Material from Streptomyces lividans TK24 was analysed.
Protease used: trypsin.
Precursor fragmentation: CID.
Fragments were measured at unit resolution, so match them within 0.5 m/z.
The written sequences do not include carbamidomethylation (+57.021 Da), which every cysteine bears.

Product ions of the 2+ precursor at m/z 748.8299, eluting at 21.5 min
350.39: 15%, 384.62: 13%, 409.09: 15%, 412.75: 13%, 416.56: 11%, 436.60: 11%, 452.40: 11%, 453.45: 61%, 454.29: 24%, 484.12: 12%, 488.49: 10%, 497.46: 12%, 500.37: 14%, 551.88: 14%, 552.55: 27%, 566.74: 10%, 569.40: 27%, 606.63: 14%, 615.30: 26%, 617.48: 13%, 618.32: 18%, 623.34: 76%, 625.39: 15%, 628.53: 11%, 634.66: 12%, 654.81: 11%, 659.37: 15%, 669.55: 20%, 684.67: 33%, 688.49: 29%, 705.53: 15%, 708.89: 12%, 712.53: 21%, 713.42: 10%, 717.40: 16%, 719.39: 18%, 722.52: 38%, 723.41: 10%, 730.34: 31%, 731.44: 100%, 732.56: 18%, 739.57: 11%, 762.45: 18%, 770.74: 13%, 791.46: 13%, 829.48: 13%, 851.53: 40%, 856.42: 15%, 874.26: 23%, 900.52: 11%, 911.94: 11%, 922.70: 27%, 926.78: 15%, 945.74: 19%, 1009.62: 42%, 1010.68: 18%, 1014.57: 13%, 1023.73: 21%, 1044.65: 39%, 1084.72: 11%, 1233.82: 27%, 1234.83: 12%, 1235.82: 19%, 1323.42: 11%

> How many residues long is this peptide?
Number of residues: 14.

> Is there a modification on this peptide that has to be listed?
No modifications to list.

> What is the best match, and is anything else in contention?
1. AGDDESAEVAVYDR (confidence 0.99)

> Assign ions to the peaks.
y3+ 453.45
y3+ M+1 454.29
b5+ 488.49
y4+ 552.55
y5+ 623.34
y6-NH3+ 705.53
y6+ 722.52
y6+ M+1 723.41
y7+ 851.53
b9-H2O+ 856.42
y8+ 922.70
y9+ 1009.62
y9+ M+1 1010.68
b11+ 1044.65

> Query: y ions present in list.
y3, y4, y5, y6, y7, y8 and y9.

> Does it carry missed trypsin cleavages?
No, none.

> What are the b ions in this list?
b5 and b11.

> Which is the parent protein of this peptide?
Lipoprotein (SLIV_35570, A0ABM5RC99), residues 202 to 215.